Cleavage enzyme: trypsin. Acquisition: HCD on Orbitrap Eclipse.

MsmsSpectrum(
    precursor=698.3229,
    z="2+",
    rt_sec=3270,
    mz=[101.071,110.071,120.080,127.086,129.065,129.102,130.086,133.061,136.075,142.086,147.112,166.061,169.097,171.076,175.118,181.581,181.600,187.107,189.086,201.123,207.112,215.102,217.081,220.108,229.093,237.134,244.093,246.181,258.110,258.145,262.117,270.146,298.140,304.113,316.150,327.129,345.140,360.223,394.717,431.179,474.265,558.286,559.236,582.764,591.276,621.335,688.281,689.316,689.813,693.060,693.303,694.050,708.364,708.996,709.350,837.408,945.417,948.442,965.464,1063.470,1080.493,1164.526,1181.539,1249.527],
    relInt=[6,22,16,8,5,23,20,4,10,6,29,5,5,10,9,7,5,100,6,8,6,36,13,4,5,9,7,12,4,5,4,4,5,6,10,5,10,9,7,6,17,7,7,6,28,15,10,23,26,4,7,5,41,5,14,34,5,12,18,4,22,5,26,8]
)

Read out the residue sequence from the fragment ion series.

Since the precursor at m/z 698.3229 has charge 2+, its neutral mass is 1394.631 Da.

In the y series, reading runs from the C-terminus and begins at water plus a proton (19.018):
y1 147.112: +128.094 = K
y2 246.181: +99.069 = V
y3 360.223: +114.042 = N
y4 474.265: +114.042 = N
y5 621.335: +147.070 = F
y6 708.364: +87.029 = S
y7 837.408: +129.044 = E
y8 965.464: +128.056 = Q
y9 1080.493: +115.029 = D
y10 1181.539: +101.046 = T
From: last y ion; to: whole peptide (MH+); difference: 214.10 = a gap, perhaps D + V

b series | from N-terminus | start H+ (1.007):
b2 215.102: +214.095 = a gap, perhaps D + V
b3 316.150: +101.048 = T
b4 431.179: +115.029 = D
b5 559.236: +128.057 = Q
b6 688.281: +129.045 = E
b? 1249.527: +561.246 = a gap that this step does not resolve
Last b -> MH+ - H2O (whole peptide): 128.10 = K

That gives {214.095}TDQESFNNVK; these steps do not settle the rest.

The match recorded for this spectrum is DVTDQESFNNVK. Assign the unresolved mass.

DV weighs 214.095, for the gap of 214.095.
The peptide's calculated mass is 1394.631 Da.

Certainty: secure
Labelled peaks: Imm-Q 101.071, Imm-F 120.080, y1-H2O 129.102, y1-NH3 130.086, y1 147.112, a2 187.107, internal TD-CO 189.086, internal VT 201.123, b2 215.102, internal TD 217.081, internal NN 229.093, internal DQ 244.093, y2 246.181, internal FN 262.117, b3-H2O 298.140, b3 316.150, internal TDQ-H2O 327.129, internal TDQ 345.140, y3 360.223, b4 431.179, y4 474.265, b5 559.236, y10-NH3++ 582.764, y10++ 591.276, y5 621.335, b6 688.281, precursor-H2O++ 689.316, precursor-NH3++ 689.813, y6 708.364, y7 837.408, y8-NH3 948.442, y8 965.464, y9-NH3 1063.470, y9 1080.493, y10-NH3 1164.526, y10 1181.539, b11 1249.527